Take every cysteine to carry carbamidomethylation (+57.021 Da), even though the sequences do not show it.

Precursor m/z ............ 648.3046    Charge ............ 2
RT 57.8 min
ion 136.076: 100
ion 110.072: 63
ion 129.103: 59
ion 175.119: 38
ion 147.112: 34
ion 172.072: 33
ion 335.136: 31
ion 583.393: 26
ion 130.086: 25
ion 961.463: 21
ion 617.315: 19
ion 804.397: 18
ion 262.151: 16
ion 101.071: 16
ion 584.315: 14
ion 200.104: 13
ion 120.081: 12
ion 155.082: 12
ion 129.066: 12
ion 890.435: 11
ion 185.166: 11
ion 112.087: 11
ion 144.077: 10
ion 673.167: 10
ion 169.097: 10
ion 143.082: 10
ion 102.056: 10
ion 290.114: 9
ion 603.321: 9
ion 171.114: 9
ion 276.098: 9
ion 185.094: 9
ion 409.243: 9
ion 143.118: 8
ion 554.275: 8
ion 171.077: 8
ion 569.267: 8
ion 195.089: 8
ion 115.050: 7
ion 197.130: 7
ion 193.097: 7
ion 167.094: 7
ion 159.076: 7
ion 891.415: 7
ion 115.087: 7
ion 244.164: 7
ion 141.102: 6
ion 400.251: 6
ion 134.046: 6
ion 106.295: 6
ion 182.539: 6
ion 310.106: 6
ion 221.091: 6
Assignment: NGYATDAGHYVK - almost certain
Modifications: none; Mass error: +0.3 ppm; Matched intensity: 55%; Bond coverage: 6 of 11; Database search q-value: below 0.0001; Source protein: Transcriptional regulator, IclR family, C-terminal domain protein (L490_4537, A0ABR4RK85); Position in protein: 181-192; Species: Bordetella bronchiseptica; Order not shown by the fragments: N1-G2, T5-A7, G8-H9, Y10-V11
Peak assignments:
147.112,y1
409.243,y3
603.321,y5
890.435,y8
961.463,y9
172.072,b2
335.136,b3
129.103,y1-H2O
130.086,y1-NH3
144.077,a2
101.071,int AG-CO
129.066,int AG
167.094,int GH-CO
193.097,int GY-CO
195.089,int GH
221.091,int GY
110.072,H immonium
136.076,Y immonium

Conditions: Material from Bordetella bronchiseptica was analysed. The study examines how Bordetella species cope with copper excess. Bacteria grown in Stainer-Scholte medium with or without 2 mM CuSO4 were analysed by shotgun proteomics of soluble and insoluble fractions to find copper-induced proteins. Experimental condition: material: cells; medium: Stainer-Scholte medium. The peptides result from digestion with trypsin. Run on Q Exactive.